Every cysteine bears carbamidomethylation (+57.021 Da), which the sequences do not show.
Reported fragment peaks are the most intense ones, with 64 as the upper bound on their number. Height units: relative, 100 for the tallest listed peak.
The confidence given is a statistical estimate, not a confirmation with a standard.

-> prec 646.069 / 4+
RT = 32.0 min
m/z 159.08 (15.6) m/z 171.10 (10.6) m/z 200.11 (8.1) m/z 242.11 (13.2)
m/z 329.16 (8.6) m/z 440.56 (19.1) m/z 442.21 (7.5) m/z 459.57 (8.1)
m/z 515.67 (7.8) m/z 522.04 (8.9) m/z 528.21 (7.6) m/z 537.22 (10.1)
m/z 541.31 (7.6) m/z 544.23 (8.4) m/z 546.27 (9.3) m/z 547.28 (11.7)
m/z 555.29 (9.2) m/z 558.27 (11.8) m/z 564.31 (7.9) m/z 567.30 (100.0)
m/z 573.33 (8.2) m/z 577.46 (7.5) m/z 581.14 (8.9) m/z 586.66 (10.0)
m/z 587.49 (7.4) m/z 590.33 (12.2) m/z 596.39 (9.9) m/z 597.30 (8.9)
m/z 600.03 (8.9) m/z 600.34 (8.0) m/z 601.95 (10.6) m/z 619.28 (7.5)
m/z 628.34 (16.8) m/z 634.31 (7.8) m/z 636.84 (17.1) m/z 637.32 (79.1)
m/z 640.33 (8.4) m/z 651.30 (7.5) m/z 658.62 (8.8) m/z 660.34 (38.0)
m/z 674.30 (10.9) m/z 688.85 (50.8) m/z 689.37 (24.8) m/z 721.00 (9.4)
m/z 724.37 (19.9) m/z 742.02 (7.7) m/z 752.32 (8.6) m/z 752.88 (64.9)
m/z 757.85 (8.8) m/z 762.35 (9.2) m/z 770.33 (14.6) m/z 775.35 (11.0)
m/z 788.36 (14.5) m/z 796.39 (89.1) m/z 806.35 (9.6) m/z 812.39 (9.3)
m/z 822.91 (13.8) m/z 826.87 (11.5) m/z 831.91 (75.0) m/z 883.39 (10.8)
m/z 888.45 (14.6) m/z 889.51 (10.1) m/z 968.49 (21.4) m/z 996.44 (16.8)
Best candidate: ASTSAATSELASGAGPEFSSDTKRPR, 90%
Formula: C106H173N33O42 | Monoisotopic mass: 2580.2416 Da | Matched intensity: 39% | Backbone bonds with an ion: 8 of 25 | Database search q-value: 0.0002 | From protein: Uncharacterized protein (TGME49_209500, S8GKG9) | Species: Toxoplasma gondii | Order not fixed by the main ion series: A1-S2, T3-E9, P16-R26
Fragment annotation:
159.08,b2
242.11,b3-18
440.56,y11^3
459.57,y12^3
660.34,y11^2
688.85,y12^2
724.37,y13^2
752.88,y14^2
796.39,y15^2
806.35,b9
822.91,y16-18^2
831.91,y16^2
888.45,y17^2

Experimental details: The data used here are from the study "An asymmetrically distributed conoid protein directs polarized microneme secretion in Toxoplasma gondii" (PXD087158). The sample material stems from Toxoplasma gondii ME49. The sample was digested using trypsin.